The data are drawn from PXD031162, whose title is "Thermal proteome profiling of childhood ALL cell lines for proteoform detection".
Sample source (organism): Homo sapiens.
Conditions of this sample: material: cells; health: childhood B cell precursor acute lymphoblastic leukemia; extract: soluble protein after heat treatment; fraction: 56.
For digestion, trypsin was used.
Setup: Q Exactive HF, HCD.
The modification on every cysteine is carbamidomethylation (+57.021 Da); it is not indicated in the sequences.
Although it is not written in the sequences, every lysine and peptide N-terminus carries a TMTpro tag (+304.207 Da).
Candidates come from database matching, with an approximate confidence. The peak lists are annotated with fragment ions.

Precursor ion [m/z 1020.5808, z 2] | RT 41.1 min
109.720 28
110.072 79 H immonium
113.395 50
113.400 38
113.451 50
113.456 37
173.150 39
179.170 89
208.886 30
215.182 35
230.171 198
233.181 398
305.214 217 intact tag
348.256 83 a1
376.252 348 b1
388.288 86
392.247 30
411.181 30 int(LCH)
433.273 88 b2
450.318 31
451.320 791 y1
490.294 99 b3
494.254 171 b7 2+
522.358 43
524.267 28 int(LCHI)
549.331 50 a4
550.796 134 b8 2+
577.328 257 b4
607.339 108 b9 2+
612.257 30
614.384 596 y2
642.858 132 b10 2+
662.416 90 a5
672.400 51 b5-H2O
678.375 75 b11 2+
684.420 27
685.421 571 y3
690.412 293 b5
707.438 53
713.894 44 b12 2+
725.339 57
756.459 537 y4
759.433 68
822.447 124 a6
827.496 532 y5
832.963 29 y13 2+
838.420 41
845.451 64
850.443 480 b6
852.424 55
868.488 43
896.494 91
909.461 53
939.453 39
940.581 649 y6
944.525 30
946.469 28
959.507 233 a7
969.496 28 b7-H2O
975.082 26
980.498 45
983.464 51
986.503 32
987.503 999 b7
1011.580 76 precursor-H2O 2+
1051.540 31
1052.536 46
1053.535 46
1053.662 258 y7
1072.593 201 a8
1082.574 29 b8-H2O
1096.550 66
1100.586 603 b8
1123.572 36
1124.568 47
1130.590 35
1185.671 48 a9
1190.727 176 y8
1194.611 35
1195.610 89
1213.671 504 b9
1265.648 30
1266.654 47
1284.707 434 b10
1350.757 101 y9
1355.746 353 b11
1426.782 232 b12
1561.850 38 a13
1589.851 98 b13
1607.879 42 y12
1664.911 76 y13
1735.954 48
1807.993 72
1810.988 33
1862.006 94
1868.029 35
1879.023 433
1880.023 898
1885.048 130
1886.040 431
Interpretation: AGGSLCHILAAAYK
Confidence in the match: 99%
Theoretical neutral mass: 2039.1483 Da; Precursor error: -0.6 ppm; Intensity explained: 70%; Backbone bonds with an ion: 13 of 13; Protein: SWI/SNF complex subunit SMARCC2 (SMARCC2, Q8TAQ2); Position in protein: 86-99; Species: Homo sapiens; Order taken from the database: none
Further peaks fit a co-eluting peptide: STACQMLVCYAK (2+), giving y2 522.358, y4 845.451, b5 852.424, y5 944.525, b6 983.464, b7 1096.550, b8 1195.610